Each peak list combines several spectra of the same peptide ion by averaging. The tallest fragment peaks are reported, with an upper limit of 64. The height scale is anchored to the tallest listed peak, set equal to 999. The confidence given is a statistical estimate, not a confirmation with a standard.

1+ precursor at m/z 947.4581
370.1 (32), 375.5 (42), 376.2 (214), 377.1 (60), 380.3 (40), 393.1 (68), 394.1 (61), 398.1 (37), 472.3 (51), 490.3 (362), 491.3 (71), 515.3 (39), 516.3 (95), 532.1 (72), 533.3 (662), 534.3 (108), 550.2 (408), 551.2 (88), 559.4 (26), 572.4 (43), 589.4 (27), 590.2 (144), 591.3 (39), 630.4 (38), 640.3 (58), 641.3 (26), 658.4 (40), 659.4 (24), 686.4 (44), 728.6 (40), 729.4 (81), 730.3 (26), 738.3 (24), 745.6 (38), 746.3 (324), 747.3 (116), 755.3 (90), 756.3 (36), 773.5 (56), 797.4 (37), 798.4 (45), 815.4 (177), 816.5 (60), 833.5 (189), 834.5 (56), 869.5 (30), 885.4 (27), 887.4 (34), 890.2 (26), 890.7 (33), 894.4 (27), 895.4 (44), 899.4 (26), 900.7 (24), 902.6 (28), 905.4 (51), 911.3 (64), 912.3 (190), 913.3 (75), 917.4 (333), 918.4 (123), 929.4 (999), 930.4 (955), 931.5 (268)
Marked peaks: {"y4": 550.2, "y6 +PV": 746.3, "y7 +S": 833.5, "y4-NH3": 533.3, "y6-NH3": 729.4, "y7-H2O": 815.4, "b8-H2O": 755.3, "p-H2O": 929.4, "y4-NH3 iso1": 534.3, "y4 iso1": 551.2, "y6-NH3 iso1": 730.3, "y6 iso1": 747.3, "b8-H2O iso1": 756.3, "y7-H2O iso1": 816.5, "y7 iso1": 834.5}
Best match: GGSPVPYDR, confident, 99%
PTMs: none
Chemical formula: C41H62N12O14
Calculated monoisotopic mass: 946.4508 Da
Matched intensity: 44%
Bond coverage: 3 of 8
Source protein: ATP-dependent 6-phosphofructokinase isozyme 1 (pfkA, P0A796)
Protein positions: 254-262
Organism: Escherichia coli

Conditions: Sample source (organism): Escherichia coli. Frag. method: CID. Expect fragment mass errors of up to 0.5 m/z.